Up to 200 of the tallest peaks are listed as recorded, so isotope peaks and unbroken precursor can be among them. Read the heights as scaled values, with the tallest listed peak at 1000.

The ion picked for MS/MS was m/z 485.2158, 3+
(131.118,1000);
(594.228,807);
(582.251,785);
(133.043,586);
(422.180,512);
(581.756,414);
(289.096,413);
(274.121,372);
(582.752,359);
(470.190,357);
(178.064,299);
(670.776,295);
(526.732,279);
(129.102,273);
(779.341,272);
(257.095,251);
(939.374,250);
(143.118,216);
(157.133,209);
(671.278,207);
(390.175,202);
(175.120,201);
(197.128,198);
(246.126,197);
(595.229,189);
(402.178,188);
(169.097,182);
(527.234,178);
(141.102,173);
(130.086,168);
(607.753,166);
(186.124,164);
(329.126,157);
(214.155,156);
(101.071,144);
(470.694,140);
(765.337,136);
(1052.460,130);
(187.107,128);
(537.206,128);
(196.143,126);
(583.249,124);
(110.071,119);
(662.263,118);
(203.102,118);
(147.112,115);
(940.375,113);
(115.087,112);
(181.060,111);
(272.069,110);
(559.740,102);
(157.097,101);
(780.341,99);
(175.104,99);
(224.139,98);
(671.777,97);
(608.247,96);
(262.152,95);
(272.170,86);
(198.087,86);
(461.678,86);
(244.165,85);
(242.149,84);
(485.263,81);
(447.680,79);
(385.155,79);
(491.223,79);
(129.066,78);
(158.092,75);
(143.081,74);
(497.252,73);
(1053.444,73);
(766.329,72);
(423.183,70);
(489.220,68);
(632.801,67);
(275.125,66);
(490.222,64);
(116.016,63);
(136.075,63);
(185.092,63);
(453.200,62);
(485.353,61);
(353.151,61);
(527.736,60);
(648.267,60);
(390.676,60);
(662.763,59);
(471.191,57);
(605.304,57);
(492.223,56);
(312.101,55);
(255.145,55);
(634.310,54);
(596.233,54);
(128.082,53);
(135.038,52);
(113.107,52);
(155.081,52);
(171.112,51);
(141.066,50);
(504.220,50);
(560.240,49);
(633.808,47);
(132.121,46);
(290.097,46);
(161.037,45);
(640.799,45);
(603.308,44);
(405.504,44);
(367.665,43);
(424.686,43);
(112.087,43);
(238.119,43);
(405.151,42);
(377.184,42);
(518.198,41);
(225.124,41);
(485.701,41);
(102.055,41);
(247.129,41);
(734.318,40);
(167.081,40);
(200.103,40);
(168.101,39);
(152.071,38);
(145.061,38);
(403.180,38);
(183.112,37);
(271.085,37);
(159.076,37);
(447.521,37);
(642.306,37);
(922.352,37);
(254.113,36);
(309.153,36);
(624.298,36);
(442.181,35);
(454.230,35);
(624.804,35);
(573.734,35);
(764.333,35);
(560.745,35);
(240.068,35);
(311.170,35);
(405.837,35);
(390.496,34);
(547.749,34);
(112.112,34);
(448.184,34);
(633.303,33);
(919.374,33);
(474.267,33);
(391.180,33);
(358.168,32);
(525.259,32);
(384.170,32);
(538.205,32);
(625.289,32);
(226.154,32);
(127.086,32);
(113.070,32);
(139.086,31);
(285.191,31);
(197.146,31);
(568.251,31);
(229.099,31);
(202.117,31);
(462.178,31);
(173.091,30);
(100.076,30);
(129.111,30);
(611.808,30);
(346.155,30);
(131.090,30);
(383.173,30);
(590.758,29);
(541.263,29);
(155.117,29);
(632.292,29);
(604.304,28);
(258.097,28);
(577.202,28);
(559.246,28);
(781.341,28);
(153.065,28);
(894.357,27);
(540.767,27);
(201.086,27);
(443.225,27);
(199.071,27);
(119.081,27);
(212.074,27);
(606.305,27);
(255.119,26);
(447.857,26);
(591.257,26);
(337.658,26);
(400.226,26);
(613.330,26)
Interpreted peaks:
101.071 Imm-Q
112.087 Imm-R-NH3
133.043 Imm-C(cam)
158.092 y1-NH3
175.120 y1
214.155 internal-QL-CO
242.149 internal-QL
246.126 a2
247.129 a2 isotope
262.152 y2
274.121 b2
275.125 b2 isotope
289.096 internal-C(+57.02)Q
290.097 internal-C(+57.02)Q isotope
346.155 internal-C(+57.02)K(+57.02)
358.168 internal-K(+57.02)GD
384.170 b3-H2O
385.155 b3-NH3
390.175 y6++
390.676 y6++ isotope
391.180 y6++ 2nd isotope
402.178 b3
403.180 b3 isotope
405.151 y3-NH3
422.180 y3
423.183 y3 isotope
447.521 y10+++
447.857 y10+++ isotope
461.678 y7-NH3++
462.178 y7-NH3++ isotope
470.190 y7++
470.694 y7++ isotope
497.252 b4-H2O
518.198 internal-C(+57.02)K(+57.02)GD
526.732 y8++
527.234 y8++ isotope
527.736 y8++ 2nd isotope
537.206 y4
538.205 y4 isotope
577.202 y5-NH3
581.756 y9-H2O++
582.251 y9-NH3++
582.752 y9-NH3++ isotope
583.249 y9-NH3++ 2nd isotope
590.758 y9++
591.257 y9++ isotope
594.228 y5
595.229 y5 isotope
596.233 y5 2nd isotope
662.263 y10-NH3++
662.763 y10-NH3++ isotope
670.776 y10++
671.278 y10++ isotope
671.777 y10++ 2nd isotope
779.341 y6
780.341 y6 isotope
781.341 y6 2nd isotope
922.352 y7-NH3
939.374 y7
940.375 y7 isotope
1052.460 y8
ID: LC(+57.02)QLC(+57.02)K(+57.02)GDC(+57.02)SR
Posterior probability: 90%
Runners-up: none found
Formula: C55H96N20O20S3; Calculated monoisotopic mass: 1452.6272 Da; Mass error: -1.1 ppm; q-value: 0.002; Residues whose order the peaks leave open: none

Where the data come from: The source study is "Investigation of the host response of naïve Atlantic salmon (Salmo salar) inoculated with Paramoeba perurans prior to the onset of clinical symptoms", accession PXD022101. This sample is of Salmo salar origin. Sample conditions: material: blood serum. The proteins were cleaved with trypsin. Which instrument and fragmentation? Q Exactive and HCD.